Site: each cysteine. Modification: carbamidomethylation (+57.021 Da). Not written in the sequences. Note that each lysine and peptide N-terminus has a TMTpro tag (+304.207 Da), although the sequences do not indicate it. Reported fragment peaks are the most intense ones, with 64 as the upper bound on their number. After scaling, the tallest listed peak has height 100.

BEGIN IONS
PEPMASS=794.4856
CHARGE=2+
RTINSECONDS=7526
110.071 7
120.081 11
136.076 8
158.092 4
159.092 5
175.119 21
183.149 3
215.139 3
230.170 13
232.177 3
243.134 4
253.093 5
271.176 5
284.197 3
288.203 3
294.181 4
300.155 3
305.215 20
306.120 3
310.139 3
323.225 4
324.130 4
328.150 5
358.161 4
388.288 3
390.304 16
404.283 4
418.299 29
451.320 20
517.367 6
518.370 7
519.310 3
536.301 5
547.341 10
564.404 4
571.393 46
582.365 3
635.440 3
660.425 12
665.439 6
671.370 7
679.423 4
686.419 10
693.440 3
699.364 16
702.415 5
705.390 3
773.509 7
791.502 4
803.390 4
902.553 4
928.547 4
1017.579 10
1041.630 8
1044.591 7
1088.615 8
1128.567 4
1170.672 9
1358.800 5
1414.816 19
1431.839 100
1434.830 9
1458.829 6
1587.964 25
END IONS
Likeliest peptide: IELLEDALVLR
Chance of being right: 0.99
Theoretical neutral mass: 1586.9568 Da; Error: -0.1 ppm; Intensity explained: 43%; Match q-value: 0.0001; From protein: Synaptosomal-associated protein 47 (Snap47, Q8R570); Protein positions: 301-311; Organism: Mus musculus; Precursor neutral mass: 1586.957 Da
Annotation: 175.119 = y(1) +R, 288.203 = y(2) +L, 571.393 = y(5) +ALV, 686.419 = y(6) +D, 928.547 = y(8) +LE, 1041.630 = y(9) +L, 1170.672 = y(10) +E, 418.299 = b(1) +I, 547.341 = b(2) +E, 660.425 = b(3) +L, 773.509 = b(4) +L, 902.553 = b(5) +E, 1017.579 = b(6) +D, 1088.615 = b(7) +A, 158.092 = y(1)-NH3, 271.176 = y(2)-NH3, 390.304 = a(1), 1587.964 = precursor, 284.197 = internal ALV, 300.155 = internal DAL, 358.161 = internal LED, 305.215 = tag ion

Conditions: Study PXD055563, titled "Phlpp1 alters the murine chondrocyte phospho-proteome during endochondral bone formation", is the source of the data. Sample species: Mus musculus. Conditions of this sample: material: chondrocytes; extract: total protein (unenriched); fraction: 08. The peptides come from proteins digested with trypsin. Measurements were performed with Orbitrap Fusion Lumos as the instrument.